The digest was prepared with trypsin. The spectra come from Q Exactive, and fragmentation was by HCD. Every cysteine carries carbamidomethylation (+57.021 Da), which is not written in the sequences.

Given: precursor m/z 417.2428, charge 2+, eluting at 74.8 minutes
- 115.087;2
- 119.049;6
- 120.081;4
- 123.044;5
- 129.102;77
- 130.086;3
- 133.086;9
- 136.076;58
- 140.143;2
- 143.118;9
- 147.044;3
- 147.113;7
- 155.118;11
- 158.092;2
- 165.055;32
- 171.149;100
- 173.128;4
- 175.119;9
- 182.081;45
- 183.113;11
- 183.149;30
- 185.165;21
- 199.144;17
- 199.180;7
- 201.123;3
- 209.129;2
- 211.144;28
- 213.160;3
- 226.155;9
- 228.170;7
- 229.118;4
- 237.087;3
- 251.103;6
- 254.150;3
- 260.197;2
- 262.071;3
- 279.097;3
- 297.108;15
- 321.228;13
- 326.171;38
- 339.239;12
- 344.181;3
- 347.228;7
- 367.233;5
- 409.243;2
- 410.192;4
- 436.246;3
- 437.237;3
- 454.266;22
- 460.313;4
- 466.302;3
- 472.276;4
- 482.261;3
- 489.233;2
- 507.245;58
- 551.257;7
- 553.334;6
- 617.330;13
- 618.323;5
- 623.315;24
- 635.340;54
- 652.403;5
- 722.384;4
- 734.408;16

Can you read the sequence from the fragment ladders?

Precursor neutral mass is 832.471 Da (m/z 417.2428, charge state 2+).

y series read C-terminus first; origin at water plus a proton (19.018):
y1 182.081: +163.063 = Y
y2 297.108: +115.027 = D
y3 410.192: +113.084 = L/I
y4 507.245: +97.053 = P
y5 635.340: +128.095 = K
y6 734.408: +99.068 = V
Difference between MH+ and the last y ion: 99.07 = V

With a proton (1.007) as the starting point, the b ladder from the N-terminus reads:
b2 199.144: +198.137 = perhaps V + V
b ion 652.403: +453.259 = a gap (residues unknown)
(MH+ - H2O) less the final b ion: 163.06 = Y

The assignment is VVKPLDY, and calculation gives its mass as 832.469 Da. The mass differences alone cannot distinguish L from I.

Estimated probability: 99%
Fragment assignments:
y(1)+: 182.081
y(2)+: 297.108
y(3)+: 410.192
y(4)+: 507.245
y(5)+: 635.340
y(6)+: 734.408
b(2)+: 199.144
b(6)+: 652.403
y(2)-H2O+: 279.097
y(4)-H2O+: 489.233
y(5)-H2O+: 617.330
a(2)+: 171.149
PL-CO internal: 183.149
LD-CO internal: 201.123
PL internal: 211.144
KP internal: 226.155
VK internal: 228.170
LD internal: 229.118
PLD internal: 326.171
KPL internal: 339.239
KPLD internal: 454.266
immonium Y: 136.076